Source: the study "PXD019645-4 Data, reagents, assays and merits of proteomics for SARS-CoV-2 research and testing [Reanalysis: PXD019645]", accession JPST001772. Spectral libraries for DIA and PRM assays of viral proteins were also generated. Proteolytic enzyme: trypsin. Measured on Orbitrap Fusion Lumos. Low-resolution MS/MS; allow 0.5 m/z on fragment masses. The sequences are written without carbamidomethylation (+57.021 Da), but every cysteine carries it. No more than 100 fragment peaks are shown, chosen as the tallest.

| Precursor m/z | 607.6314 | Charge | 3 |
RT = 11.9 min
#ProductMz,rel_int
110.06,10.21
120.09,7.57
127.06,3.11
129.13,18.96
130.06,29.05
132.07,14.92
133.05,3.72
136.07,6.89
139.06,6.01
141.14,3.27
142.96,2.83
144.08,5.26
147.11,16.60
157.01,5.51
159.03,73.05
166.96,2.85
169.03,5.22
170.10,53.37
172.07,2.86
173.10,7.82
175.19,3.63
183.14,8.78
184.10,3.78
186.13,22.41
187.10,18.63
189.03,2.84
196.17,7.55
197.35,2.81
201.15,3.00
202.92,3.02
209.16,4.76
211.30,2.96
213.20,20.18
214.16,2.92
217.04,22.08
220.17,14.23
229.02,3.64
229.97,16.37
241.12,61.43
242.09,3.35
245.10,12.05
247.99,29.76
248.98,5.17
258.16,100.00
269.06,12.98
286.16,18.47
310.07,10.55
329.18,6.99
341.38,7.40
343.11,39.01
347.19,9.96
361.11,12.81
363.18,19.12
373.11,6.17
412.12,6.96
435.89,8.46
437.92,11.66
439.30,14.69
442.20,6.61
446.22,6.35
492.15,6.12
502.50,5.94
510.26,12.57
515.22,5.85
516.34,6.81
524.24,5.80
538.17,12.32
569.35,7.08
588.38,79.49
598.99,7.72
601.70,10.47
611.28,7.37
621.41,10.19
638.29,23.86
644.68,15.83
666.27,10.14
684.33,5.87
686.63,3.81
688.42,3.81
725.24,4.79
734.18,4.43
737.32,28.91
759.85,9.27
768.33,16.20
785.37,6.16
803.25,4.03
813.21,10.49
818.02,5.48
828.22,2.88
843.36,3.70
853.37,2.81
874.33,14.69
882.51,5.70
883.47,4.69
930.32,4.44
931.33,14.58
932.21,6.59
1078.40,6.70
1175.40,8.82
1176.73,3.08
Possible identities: {"WVCSLPFGHVQFSEK": 0.99}
Formula: C85H121N21O22S
Calculated monoisotopic mass: 1819.8716 Da
Precursor error: +0.4 ppm
Matched intensity: 44%
Bond coverage: 12 of 14
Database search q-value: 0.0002
Stretches of unproven order: P6-F7, S13-E14
Fragment annotation:
mz,ion
110.06,immonium H
120.09,immonium F
129.13,y1-H2O
130.06,y1-NH3
147.11,y1
159.03,immonium W
258.16,a2
286.16,b2
363.18,y3
437.92,y7++
446.22,b3
510.26,y4
515.22,b4-H2O
588.38,y10++
601.70,precursor-H2O+++
638.29,y5
644.68,y11++
688.42,y12++
737.32,y6
768.33,y13++
818.02,y14++
874.33,y7
931.33,y8
932.21,y8 isotope